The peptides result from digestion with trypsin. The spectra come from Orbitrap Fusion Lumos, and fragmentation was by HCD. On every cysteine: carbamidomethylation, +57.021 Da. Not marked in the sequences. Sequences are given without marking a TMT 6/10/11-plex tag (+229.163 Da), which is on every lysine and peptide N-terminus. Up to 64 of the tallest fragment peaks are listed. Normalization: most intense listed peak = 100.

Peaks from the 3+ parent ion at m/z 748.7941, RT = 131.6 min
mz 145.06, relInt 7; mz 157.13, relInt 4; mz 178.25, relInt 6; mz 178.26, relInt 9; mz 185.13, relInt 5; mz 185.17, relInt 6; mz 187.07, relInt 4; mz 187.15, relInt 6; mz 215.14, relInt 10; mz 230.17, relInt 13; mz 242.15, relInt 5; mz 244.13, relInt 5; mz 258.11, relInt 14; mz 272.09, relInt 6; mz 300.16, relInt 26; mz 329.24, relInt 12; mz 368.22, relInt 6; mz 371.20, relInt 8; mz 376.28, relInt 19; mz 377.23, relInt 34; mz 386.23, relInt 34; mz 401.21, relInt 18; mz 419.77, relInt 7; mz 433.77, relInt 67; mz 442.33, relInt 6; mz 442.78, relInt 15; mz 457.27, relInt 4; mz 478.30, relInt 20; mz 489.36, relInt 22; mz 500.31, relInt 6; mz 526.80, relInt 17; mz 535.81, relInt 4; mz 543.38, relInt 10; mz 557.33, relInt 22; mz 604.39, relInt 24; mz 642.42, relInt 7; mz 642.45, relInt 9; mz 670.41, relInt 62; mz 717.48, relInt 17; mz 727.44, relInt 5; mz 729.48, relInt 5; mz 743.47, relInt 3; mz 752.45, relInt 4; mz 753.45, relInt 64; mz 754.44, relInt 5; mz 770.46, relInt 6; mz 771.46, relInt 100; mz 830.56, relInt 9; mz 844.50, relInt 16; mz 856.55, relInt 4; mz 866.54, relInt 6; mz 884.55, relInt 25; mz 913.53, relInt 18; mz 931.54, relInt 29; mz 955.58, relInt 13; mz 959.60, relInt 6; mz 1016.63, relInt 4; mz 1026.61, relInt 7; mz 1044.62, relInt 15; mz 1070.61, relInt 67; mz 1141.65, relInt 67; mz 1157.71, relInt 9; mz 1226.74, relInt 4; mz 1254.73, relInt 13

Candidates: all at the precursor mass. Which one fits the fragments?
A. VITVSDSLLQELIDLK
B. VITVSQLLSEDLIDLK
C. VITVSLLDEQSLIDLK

Candidate A. Matching b and y ions: 15 for A, 10 for B and 10 for C.

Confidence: high
Annotated peaks:
230.17: tag ion
329.24: b1
371.20: internal LQE
376.28: y1
442.33: b2
489.36: y2
543.38: b3
604.39: y3
642.45: b4
717.48: y4
729.48: b5
830.56: y5
844.50: b6
913.53: b7-H2O
931.54: b7
959.60: y6
1016.63: a8
1026.61: b8-H2O
1044.62: b8
1157.71: b9